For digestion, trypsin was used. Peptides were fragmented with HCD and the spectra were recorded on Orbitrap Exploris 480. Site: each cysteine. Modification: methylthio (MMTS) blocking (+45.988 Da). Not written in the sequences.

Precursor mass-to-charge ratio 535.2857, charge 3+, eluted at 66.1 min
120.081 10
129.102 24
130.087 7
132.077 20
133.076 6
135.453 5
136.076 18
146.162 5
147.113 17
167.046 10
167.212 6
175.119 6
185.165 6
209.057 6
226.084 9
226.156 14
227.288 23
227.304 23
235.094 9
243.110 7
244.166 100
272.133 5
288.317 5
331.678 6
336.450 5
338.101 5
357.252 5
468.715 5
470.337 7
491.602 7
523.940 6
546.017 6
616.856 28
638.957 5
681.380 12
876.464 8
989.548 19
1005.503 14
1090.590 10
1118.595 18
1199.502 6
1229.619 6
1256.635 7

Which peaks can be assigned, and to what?
y1	147.113
y2	244.166
y3	357.252
y4	470.337
y10++	616.856
y11++	681.380
b2	243.110
y1-H2O	129.102
y1-NH3	130.087
y2-H2O	226.156
b2-NH3	226.084
imm. Y	136.076

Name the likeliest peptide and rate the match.
NQESNRLEYLIPK
Assignment confidence: firm
Other candidates: n/a